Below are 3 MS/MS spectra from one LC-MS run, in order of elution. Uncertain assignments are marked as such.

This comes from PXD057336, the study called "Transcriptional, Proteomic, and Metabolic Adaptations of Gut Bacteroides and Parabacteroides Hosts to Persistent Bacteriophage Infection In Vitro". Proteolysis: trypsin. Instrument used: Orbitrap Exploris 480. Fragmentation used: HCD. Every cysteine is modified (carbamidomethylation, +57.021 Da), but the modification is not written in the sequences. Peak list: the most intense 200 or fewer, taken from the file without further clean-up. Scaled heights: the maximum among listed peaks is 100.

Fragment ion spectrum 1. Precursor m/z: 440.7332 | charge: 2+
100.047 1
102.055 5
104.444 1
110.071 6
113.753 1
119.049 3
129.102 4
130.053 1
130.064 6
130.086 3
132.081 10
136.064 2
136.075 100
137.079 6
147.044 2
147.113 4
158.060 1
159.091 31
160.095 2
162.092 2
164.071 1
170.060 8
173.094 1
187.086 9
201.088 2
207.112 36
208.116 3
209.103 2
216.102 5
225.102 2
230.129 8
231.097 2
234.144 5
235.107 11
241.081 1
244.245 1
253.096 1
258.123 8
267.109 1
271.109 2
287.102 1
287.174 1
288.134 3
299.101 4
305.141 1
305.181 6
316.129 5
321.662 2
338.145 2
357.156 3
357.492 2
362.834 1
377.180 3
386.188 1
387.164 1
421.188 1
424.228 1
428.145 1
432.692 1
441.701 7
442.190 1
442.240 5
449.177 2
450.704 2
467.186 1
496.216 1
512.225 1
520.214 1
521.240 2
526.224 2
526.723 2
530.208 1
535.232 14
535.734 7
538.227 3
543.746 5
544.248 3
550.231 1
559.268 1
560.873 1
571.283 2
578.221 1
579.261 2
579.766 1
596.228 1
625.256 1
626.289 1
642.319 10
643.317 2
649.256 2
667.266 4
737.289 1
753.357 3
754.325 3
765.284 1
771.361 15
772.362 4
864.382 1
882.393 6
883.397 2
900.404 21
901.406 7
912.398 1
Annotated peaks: no assignments
Assignment: unidentified
Seems to contain ions of: YAWEEAEHASK [z=3] - y1 147.11; y2 234.14; b2 235.11; y3 305.18; b3 421.19; y4 442.24; b4 550.23; y5 571.28; y6 642.32; y7 771.36; y8 900.40

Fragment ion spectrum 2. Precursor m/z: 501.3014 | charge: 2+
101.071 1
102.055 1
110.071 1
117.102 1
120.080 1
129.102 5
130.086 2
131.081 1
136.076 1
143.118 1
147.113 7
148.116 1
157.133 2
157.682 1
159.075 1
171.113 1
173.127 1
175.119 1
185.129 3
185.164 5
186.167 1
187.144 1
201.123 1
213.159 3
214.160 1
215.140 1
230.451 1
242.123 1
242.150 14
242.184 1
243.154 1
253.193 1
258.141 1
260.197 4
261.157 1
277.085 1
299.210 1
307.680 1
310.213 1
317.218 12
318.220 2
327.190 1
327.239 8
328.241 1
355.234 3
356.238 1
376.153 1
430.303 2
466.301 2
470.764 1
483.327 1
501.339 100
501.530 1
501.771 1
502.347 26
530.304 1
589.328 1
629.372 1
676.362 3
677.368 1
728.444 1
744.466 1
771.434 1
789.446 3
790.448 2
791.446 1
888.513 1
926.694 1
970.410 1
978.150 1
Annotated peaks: y1 +K 147.11; y2 +L 260.20; y6 589.33; y7 +S 676.36; y8 +I 789.45; y9 +V 888.51; b2 +LV 213.16; y1-H2O 129.10; y1-NH3 130.09; y2-H2O 242.18; y8-H2O 771.43; a2 185.16; y1 isotope 148.12; a2 isotope 186.17; b2 isotope 214.16; y7 isotope 677.37; y8 isotope 790.45; y8 2nd isotope 791.45
Assignment: LVISGTGNLK
Confidence in the match: 95%

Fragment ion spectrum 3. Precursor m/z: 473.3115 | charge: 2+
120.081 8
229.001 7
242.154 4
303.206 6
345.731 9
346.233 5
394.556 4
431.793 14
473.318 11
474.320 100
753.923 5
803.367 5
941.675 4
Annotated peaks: no assignments
Assignment: not identified